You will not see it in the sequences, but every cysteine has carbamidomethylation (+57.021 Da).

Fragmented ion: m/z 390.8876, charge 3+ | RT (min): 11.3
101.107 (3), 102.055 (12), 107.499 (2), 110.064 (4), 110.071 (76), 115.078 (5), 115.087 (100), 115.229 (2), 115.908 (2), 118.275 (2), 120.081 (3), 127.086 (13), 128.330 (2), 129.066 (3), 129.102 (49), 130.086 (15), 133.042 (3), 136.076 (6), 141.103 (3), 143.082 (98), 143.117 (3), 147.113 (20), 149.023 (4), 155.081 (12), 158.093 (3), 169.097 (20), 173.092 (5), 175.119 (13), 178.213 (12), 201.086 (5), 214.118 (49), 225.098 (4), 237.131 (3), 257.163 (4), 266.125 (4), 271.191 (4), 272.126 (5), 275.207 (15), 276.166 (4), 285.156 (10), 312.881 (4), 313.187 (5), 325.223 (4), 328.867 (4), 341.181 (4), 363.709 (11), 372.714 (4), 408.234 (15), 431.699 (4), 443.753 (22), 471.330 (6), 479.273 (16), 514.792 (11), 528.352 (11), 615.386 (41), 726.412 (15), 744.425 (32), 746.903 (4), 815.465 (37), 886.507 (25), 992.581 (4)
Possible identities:
* GVGAAAIAGIGGEK - 55%
* none of these - 45%
Measured neutral mass: 1169.641 Da
Annotated peaks:
214.118 → b3
129.102 → a2
815.465 → y9
744.425 → y8
886.507 → y10
443.753 → y10^2+
147.113 → y1
479.273 → y11^2+
130.086 → y1-NH3
726.412 → y8-H2O
408.234 → y9^2+
102.055 → imm E
363.709 → y8-H2O^2+
285.156 → b4
313.187 → int. AIAG
257.163 → a4
372.714 → y8^2+
101.107 → imm K

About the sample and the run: Experimental condition: run type: standard; material: synthetic tryptic peptide pool. Data were collected with HCD fragmentation on Orbitrap Fusion ETD. Source: synthetic peptides.